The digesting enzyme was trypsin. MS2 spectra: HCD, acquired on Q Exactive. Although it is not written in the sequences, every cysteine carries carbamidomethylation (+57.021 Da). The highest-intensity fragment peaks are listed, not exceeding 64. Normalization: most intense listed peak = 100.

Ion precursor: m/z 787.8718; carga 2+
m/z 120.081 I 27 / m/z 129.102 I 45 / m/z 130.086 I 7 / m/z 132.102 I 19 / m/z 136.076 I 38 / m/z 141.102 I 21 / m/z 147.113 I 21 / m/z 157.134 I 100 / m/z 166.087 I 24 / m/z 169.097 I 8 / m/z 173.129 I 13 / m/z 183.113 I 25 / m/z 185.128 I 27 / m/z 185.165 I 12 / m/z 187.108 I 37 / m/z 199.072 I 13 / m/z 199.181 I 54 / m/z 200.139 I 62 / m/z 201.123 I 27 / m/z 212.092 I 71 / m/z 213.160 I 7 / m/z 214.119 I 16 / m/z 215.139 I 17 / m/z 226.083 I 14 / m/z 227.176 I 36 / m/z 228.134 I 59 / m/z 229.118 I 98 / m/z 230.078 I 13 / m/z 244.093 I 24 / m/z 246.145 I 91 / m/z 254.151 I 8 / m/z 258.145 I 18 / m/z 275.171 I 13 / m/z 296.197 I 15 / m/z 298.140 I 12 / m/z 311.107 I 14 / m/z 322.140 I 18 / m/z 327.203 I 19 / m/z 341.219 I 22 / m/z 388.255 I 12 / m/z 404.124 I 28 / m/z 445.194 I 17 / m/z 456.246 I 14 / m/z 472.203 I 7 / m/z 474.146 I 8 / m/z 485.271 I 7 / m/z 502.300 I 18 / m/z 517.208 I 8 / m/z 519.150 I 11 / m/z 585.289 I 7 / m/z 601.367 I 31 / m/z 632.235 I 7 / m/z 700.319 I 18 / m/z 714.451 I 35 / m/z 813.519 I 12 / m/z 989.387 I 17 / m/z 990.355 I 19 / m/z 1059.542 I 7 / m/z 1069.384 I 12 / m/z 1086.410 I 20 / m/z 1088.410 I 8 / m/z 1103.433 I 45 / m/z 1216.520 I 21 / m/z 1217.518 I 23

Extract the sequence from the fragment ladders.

Precursor neutral mass is 1573.729 Da (m/z 787.8718, charge state 2+).

Start at 1.007 (a proton) and follow the b series from the N-terminus:
b2 227.176: +226.169 = maybe L/I + L/I
b3 341.219: +114.043 = N
b4 456.246: +115.027 = D
b5 585.289: +129.043 = E
b6 700.319: +115.030 = D
b8 989.387: +289.068 = a mass that would fit C(+57.02) + E
b9 1103.433: +114.046 = N
b10 1216.520: +113.087 = L/I
Remaining mass between the last b ion and MH+ - H2O: 340.21 = residues left unassigned

These steps get as far as {226.169}NDED{289.068}NL{340.21}, leaving the gaps open. Each L may be isoleucine.

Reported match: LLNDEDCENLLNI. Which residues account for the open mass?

- LL: calculated 226.168, observed 226.169
- C[Carbamidomethyl]E: calculated 289.073, observed 289.068
- LNI: calculated 340.211, observed 340.21
The whole peptide comes to 1573.729 Da, against 1573.729 measured.

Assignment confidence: high
Peak identities: 132.102 [y1] | 246.145 [y2] | 227.176 [b2] | 341.219 [b3] | 456.246 [b4] | 585.289 [b5] | 700.319 [b6] | 989.387 [b8] | 1103.433 [b9] | 1216.520 [b10] | 228.134 [y2-H2O] | 229.118 [y2-NH3] | 1086.410 [b9-NH3] | 199.181 [a2] | 404.124 [int(CEN)] | 472.203 [int(LNDE)] | 474.146 [int(NDED)] | 517.208 [int(CENL)] | 519.150 [int(DCEN)] | 1217.518 [b10 iso1]